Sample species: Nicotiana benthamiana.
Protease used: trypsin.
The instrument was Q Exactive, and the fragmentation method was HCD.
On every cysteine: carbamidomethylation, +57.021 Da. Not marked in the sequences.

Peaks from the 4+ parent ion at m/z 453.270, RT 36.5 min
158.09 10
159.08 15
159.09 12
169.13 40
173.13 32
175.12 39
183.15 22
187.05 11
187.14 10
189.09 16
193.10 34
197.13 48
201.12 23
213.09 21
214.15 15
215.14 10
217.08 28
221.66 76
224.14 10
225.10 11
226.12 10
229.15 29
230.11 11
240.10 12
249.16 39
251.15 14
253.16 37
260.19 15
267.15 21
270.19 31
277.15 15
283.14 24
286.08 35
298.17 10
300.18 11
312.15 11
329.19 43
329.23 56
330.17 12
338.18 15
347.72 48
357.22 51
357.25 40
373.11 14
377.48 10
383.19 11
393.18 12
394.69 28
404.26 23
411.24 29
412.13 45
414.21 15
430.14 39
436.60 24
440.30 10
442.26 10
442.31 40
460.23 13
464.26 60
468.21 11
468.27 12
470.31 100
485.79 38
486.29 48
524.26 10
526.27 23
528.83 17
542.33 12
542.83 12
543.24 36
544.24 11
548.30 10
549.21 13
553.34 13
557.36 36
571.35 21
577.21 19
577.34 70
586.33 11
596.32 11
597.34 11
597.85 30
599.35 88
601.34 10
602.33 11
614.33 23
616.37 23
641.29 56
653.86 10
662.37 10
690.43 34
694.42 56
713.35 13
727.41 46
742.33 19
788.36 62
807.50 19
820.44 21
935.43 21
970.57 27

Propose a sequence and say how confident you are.
IRSLEQIYLHSLPIK
Probability correct: 99%
Could also be: -

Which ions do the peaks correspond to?
260.19 y(2), 357.25 y(3), 557.36 y(5), 694.42 y(6), 347.72 y(6)^2, 807.50 y(7), 404.26 y(7)^2, 970.57 y(8), 485.79 y(8)^2, 542.33 y(9)^2, 270.19 b(2), 357.22 b(3), 470.31 b(4), 599.35 b(5), 300.18 b(5)^2, 727.41 b(6), 597.85 y(10)-17^2, 253.16 b(2)-17, 662.37 b(11)-17^2, 329.23 a(3), 442.31 a(4), 571.35 a(5), 298.17 int SLP, 312.15 int SLE-18, 330.17 int SLE, 338.18 int LHS, 414.21 int YLH, 542.83 y(9)^2+i

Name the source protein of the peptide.
Small ribosomal subunit protein uS5 (LOC104243561, A0A1U7Y544, Nicotiana sylvestris), residues 59 to 73; number of other genes with the same peptide: 5.

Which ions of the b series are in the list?
b2, b3, b4, b5 and b6.

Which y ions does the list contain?
y2, y3, y5, y6, y7, y8 and y9.